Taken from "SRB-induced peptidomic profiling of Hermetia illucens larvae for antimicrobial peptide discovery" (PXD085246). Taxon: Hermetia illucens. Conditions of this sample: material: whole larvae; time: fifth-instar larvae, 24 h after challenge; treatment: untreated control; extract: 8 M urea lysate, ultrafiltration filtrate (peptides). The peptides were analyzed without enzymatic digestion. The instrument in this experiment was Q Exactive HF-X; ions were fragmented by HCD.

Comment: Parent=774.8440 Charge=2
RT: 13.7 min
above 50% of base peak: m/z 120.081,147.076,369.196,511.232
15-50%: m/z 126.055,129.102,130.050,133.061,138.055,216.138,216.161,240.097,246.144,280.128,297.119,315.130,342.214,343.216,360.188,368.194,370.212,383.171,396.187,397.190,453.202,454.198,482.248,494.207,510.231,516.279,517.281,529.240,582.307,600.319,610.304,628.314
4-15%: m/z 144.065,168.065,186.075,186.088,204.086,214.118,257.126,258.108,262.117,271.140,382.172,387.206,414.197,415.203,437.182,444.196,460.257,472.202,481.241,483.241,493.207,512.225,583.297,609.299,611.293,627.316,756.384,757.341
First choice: QAGQSGQGGQAGQGGFN (probable, 90%)
Chemical formula: C61H93N23O25 | Calculated monoisotopic mass: 1547.6713 Da | Mass error: +1.4 ppm | Intensity explained: 19% | Protein: Uncharacterized protein (HERILL_LOCUS3987, A0A7R8YPZ6) | Neutral mass: 1547.673 Da
What each peak is:
  120.081 immonium F
  133.061 y1
  240.097 b3-NH3
  257.126 b3
  262.117 y2-H2O
  280.128 y2
  454.198 b5-H2O
  511.232 b6-H2O
  529.240 b6